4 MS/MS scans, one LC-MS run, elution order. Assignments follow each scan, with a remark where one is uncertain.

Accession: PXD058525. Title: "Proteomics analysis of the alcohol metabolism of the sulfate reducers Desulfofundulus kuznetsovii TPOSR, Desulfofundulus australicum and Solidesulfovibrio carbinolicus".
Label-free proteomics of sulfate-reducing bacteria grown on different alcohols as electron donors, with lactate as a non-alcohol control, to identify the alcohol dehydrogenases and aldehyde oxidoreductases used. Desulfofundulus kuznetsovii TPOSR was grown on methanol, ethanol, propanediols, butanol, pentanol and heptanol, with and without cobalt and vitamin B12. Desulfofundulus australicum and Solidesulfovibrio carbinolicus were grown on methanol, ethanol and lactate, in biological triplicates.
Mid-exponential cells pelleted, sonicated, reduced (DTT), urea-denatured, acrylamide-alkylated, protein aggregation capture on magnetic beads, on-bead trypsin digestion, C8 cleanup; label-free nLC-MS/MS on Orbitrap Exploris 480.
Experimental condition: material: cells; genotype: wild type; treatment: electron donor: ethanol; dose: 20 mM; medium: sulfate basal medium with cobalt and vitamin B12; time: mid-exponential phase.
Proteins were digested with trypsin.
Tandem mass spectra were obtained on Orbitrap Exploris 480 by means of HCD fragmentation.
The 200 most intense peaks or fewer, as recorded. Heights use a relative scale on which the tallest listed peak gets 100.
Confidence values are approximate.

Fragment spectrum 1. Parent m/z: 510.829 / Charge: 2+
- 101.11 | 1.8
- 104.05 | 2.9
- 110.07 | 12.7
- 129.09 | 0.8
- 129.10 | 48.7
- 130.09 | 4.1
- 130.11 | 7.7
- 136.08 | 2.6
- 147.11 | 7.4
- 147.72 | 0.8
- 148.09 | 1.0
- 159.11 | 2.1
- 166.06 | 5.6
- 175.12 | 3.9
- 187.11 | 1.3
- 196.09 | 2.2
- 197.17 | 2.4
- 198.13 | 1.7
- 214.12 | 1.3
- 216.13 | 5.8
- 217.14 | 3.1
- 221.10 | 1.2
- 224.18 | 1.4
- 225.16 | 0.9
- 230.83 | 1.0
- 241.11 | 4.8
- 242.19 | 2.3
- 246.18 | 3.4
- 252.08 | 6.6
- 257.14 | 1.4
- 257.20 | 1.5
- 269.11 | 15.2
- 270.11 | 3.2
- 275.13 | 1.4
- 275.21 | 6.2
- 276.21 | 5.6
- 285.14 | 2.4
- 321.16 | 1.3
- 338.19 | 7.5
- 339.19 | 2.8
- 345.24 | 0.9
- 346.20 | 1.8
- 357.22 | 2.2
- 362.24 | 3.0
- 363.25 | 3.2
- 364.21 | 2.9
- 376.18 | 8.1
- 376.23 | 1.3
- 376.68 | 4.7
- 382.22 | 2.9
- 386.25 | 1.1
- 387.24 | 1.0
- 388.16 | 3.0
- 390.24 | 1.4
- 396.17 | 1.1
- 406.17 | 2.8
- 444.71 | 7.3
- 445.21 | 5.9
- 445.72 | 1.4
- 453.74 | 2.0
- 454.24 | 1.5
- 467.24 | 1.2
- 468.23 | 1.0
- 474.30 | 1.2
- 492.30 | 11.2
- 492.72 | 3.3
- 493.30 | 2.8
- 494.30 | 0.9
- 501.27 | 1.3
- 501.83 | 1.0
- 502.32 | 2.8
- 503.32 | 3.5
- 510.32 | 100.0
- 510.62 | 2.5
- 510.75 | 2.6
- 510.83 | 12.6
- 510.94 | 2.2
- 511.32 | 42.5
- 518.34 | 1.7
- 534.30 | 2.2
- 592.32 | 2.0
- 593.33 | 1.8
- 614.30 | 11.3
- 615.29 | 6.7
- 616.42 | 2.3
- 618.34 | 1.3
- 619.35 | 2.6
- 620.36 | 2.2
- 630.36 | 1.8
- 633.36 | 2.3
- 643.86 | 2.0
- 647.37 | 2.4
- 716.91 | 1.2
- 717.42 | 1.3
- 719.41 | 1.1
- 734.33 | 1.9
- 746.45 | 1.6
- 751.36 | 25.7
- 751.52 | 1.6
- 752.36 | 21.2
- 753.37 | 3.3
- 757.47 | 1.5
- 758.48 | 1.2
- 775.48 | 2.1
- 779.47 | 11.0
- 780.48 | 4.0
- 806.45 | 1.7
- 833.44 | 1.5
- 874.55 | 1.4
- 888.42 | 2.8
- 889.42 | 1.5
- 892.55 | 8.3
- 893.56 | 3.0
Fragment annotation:
a1+: 101.11
y1-H2O+: 129.10
y1-NH3+: 130.09
y1-H2O+ M+1: 130.11
immonium Y: 136.08
y1+: 147.11
b2-H2O+: 224.18
b2-NH3+: 225.16
b2+: 242.19
y2+: 246.18
y3-H2O+: 357.22
b3-H2O+: 387.24
y6++: 390.24
parent-H2O++: 501.83
parent-NH3++: 502.32
y4+: 503.32
parent++: 510.83
b4+: 518.34
y5+: 616.42
b6-H2O+: 757.47
b6-H2O+ M+1: 758.48
b6+: 775.48
y6+: 779.47
y6+ M+1: 780.48
b7+: 874.55
y7+: 892.55
Peptide: KLYIKEVK
Confidence: more likely than not
Likely also present: MHHFEYR, 2+, precursor 510.23. Ions: y1+ 175.12, b2+ 269.11, y2+ 338.19, b3+ 406.17, y4+ 614.30, y5+ 751.36, y6+ 888.42

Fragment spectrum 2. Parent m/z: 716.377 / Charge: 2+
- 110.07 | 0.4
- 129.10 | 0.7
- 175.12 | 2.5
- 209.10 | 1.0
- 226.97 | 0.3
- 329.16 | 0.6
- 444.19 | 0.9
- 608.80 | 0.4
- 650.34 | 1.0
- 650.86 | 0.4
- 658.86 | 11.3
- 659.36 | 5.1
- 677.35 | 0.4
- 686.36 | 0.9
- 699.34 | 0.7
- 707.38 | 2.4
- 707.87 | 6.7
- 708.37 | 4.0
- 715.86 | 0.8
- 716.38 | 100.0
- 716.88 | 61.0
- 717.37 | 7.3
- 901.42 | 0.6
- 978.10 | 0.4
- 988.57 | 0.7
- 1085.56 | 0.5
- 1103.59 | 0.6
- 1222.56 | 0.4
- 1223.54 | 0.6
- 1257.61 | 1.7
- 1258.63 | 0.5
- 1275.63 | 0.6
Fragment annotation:
y1+: 175.12
b3+: 329.16
b4+: 444.19
y11-NH3++: 650.34
y11++: 658.86
y11++ M+1: 659.36
parent-NH3++: 707.87
parent-NH3++ M+1: 708.37
parent++: 716.38
parent++ M+1: 716.88
b8+: 901.42
y8+: 988.57
y9+: 1103.59
Peptide: DGRDQMVVKVER
Confidence: highly likely
Mods: none
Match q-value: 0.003
Source protein: Phenylacetate-coenzyme A ligase (C3Y92_17860, A0A4P6HP09)

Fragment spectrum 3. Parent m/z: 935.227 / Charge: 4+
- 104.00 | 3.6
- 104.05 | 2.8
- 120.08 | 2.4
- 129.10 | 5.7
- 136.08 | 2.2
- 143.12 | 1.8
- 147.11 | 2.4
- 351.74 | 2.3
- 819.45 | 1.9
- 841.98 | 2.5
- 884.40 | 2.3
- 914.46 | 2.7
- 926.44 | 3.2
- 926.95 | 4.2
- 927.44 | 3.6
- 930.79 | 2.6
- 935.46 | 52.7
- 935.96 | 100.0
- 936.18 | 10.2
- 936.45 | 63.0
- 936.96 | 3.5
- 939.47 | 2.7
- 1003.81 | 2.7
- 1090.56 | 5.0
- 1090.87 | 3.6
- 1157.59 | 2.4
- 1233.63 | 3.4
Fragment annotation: no ion series assigned
Peptide: unidentified

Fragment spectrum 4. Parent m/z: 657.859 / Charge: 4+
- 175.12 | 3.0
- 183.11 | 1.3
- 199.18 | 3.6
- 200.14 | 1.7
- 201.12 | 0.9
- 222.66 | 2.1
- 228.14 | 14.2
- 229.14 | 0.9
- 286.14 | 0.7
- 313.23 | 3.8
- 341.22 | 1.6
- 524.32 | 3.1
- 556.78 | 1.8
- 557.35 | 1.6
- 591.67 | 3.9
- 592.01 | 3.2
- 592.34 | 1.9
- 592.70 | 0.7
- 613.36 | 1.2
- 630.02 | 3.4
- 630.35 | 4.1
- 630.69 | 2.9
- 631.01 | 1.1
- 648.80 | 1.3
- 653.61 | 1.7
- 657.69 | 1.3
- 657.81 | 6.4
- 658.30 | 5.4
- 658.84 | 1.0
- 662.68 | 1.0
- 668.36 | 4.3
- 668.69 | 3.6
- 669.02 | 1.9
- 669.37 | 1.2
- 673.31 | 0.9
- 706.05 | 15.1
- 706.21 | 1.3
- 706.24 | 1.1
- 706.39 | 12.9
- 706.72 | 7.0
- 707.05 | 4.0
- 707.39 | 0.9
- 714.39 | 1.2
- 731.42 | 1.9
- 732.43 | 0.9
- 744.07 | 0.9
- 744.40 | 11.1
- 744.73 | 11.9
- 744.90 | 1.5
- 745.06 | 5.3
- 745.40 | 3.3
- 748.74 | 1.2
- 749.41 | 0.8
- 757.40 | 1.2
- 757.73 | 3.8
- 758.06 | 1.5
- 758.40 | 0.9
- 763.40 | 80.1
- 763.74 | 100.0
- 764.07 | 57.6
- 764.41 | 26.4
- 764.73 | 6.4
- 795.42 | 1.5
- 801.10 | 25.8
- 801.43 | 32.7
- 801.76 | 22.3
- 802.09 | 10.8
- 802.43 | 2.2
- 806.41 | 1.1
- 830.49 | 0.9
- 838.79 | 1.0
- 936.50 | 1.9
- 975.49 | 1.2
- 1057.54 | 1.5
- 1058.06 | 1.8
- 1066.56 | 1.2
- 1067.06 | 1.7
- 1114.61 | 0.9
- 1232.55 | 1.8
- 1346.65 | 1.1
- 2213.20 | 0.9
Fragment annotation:
y1+: 175.12
internal-VT-H2O: 183.11
a3+: 200.14
internal-VT: 201.12
y3++: 222.66
b3+: 228.14
b3+ M+1: 229.14
internal-IGD: 286.14
a4+: 313.23
b4+: 341.22
y14+++: 524.32
y10++: 557.35
y16+++: 591.67
y16+++ M+1: 592.01
y16+++ M+2: 592.34
y17+++: 630.02
y17+++ M+1: 630.35
y17+++ M+2: 630.69
parent-NH3++++: 653.61
y18+++: 668.36
y18+++ M+1: 668.69
y18+++ M+2: 669.02
y19+++: 706.05
y19+++ M+1: 706.39
y19+++ M+2: 706.72
y19+++ M+3: 707.05
y6-NH3+: 714.39
y6+: 731.42
y20+++: 744.40
y20+++ M+1: 744.73
y21+++: 763.40
y21+++ M+1: 763.74
y21+++ M+2: 764.07
y21+++ M+3: 764.41
y22+++: 801.10
y22+++ M+1: 801.43
y22+++ M+2: 801.76
y22+++ M+3: 802.09
y7+: 830.49
y23+++: 838.79
Peptide: GGLIGDLDDSDRSTIGLIVTGELRR
Confidence: almost certain
Mods: none
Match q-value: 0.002
Source protein: Pyridine nucleotide-disulfide oxidoreductase (C3Y92_19830, A0A4P6HQF6)